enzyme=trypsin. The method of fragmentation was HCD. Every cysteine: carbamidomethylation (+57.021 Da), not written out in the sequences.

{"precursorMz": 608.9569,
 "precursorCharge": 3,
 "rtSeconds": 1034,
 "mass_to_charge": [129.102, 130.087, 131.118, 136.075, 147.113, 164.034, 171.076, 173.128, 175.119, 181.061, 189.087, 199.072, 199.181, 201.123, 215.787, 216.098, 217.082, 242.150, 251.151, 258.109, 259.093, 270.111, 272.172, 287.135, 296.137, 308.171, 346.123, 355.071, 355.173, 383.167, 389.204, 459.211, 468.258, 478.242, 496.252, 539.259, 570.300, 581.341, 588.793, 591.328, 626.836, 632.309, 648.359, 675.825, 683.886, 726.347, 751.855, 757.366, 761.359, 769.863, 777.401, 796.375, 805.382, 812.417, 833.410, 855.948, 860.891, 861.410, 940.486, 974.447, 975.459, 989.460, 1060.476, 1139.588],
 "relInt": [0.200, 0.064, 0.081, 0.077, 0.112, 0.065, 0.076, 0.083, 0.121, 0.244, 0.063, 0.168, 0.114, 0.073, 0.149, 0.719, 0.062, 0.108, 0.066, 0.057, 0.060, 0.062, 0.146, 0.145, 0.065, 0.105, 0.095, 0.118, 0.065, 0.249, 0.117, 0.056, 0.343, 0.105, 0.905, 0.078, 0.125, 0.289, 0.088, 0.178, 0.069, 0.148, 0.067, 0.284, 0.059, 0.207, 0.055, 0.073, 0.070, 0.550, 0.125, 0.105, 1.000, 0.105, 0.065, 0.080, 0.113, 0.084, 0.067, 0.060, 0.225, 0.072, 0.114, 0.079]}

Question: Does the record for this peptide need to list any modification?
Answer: No reportable modification.

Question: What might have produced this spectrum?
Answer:
#1 SQASTSSVANDEYGRPR (99%)

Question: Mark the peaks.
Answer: 805.382 -> y(15)++, 216.098 -> b(2), 769.863 -> y(14)++, 675.825 -> y(12)++, 726.347 -> y(13)++, 199.072 -> b(2)-NH3, 632.309 -> y(11)++, 272.172 -> y(2), 287.135 -> b(3), 777.401 -> y(6), 175.119 -> y(1), 389.204 -> y(6)++, 1060.476 -> y(9)-NH3, 860.891 -> y(16)-NH3++, 796.375 -> y(15)-H2O++, 588.793 -> y(10)++, 539.259 -> y(9)++, 136.075 -> imm Y, 171.076 -> int(ST-H2O), 648.359 -> y(5), 189.087 -> int(ST), 270.111 -> b(3)-NH3

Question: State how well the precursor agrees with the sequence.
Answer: Calculated m/z: 608.9539; error: +5.0 ppm.

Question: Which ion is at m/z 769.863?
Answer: At m/z 769.863 the ion is y(14)++, which denotes the last 14 residues (STSSVANDEYGRPR), charge 2+.

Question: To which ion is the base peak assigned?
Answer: The ion y(15)++ gives the peak at m/z 805.382; it corresponds to the last 15 residues (ASTSSVANDEYGRPR), charge 2+.

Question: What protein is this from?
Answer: Chloride channel protein (EmuJ_000209700, A0A087W182), residues 100 to 116.